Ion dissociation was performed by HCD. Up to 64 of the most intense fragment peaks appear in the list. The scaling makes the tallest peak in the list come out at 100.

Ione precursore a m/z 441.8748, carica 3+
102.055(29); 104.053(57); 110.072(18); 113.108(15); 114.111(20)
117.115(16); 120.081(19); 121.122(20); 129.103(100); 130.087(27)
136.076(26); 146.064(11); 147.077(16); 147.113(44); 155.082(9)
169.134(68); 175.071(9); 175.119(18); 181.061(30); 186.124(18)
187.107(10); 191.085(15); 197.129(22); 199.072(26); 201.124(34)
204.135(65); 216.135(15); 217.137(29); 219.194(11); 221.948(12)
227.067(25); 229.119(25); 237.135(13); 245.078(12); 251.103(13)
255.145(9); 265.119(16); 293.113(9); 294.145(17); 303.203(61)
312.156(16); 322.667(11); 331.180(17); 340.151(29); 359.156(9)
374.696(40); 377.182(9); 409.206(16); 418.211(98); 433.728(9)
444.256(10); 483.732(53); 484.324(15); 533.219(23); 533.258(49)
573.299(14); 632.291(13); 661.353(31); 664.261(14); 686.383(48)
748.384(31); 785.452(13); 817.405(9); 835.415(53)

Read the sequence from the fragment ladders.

At charge 3+, a precursor m/z of 441.8748 gives a neutral mass of 1322.603 Da.

y ladder from the C-terminus, baseline water + proton = 19.018:
y1 147.113: +128.095 = K
y2 204.135: +57.022 = G
y3 303.203: +99.068 = V
y5 533.258: +230.055 = tentatively D + D
y6 661.353: +128.095 = K
y7 748.384: +87.031 = S
y8 835.415: +87.031 = S
Subtracting the last y ion from MH+: 488.19 = a gap, left open

What the steps support is {488.19}SSK{230.055}VGK; they leave the rest open.

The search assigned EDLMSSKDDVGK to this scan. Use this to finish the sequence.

- EDLM: calculated 488.194, observed 488.19
- DD: calculated 230.054, observed 230.055
Calculated mass 1322.602 Da; observed 1322.603 Da.

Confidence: 99%
Fragment matches:
102.055: a1
104.053: imm(M)
129.103: y1-H2O
130.087: y1-NH3
147.077: internal SS-CO
147.113: y1
175.071: internal SS
186.124: y2-H2O
187.107: y2-NH3
201.124: internal DL-CO
204.135: y2
216.135: internal SK
227.067: b2-H2O
229.119: internal DL
245.078: b2
303.203: y3
322.667: y6-NH3++
331.180: y6++
340.151: b3-H2O
359.156: internal KDD
374.696: y7++
409.206: y8-H2O++
418.211: y8++
483.732: y9++
533.258: y5
661.353: y6
748.384: y7
817.405: y8-H2O
835.415: y8